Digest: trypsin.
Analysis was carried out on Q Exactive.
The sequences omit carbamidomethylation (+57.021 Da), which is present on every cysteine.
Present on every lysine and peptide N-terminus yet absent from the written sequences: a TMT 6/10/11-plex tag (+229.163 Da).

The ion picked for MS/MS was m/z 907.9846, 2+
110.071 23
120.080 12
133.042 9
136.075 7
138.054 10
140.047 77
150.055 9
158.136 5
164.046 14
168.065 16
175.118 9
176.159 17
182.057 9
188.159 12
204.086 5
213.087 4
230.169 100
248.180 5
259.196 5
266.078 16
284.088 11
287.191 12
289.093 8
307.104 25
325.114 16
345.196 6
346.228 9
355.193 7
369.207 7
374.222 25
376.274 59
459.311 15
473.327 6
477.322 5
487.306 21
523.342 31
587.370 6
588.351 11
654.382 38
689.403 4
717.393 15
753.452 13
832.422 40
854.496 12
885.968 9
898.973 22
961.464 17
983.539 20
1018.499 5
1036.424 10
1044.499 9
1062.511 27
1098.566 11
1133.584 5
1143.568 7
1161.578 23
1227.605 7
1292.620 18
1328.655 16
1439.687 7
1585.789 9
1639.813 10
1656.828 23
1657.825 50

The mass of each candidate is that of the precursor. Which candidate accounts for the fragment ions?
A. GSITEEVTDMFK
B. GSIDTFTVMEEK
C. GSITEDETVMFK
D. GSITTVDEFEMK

C
The counts of b and y ions that match are 14 for A, 6 for B, 20 for C and 9 for D.

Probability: 99%
What each peak is: {"intact tag": 230.17, "y1+": 376.27, "b6+": 832.42, "y3+": 654.38, "y2+": 523.34, "b8+": 1062.51, "b2+": 374.22, "b9+": 1161.58, "precursor-H2O++": 898.97, "b3+": 487.31, "y6+": 983.54, "b10+": 1292.62, "b7+": 961.46, "y9+": 1328.66, "b5+": 717.39, "a3+": 459.31, "y4+": 753.45, "imm(F)": 120.08, "b1+": 287.19, "y5+": 854.50, "y7+": 1098.57, "b4+": 588.35, "b8-H2O+": 1044.50, "a2+": 346.23, "b11+": 1439.69, "b9-H2O+": 1143.57, "y8+": 1227.61, "a9+": 1133.58, "a1+": 259.20, "a5+": 689.40}